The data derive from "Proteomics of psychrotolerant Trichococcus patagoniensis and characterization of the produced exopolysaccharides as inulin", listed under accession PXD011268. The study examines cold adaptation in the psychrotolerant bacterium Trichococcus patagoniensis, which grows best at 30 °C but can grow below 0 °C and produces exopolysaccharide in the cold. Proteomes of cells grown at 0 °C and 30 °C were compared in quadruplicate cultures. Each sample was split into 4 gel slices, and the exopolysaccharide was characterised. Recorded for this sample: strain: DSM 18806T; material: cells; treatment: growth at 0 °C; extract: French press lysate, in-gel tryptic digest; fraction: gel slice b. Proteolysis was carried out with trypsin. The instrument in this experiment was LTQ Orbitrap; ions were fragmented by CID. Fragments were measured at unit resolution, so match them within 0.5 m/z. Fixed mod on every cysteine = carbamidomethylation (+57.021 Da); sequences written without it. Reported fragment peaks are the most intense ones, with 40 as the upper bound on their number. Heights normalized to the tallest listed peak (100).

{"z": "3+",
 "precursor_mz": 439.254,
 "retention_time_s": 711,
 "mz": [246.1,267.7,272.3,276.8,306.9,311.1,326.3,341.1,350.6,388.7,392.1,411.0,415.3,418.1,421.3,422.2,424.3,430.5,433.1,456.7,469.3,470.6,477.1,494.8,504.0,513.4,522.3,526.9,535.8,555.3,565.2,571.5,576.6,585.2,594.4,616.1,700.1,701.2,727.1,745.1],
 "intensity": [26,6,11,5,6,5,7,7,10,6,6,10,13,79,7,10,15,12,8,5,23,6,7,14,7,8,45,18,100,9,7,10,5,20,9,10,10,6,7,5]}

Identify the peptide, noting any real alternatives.
RIAKM(ox)PEVEVK [99%]

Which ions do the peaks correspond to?
b9^2 at 535.8, y2 at 246.1, b4 at 469.3, b10^2 or y5-H2O at 585.2, b9-H2O^2 at 526.9, y7^2 at 424.3, y7-H2O^2 at 415.3, y6^2 at 350.6, b7^2 at 422.2, b5 at 616.1, b3 at 341.1

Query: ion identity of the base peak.
The peak at m/z 535.8 is assigned to b9^2, which represents the first 9 residues (RIAKMPEVE), charge 2+.

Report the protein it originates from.
23S rRNA m(5)U-1939 methyltransferase (C8U37_10689, A0A2T5IMB5), residues 113 to 123.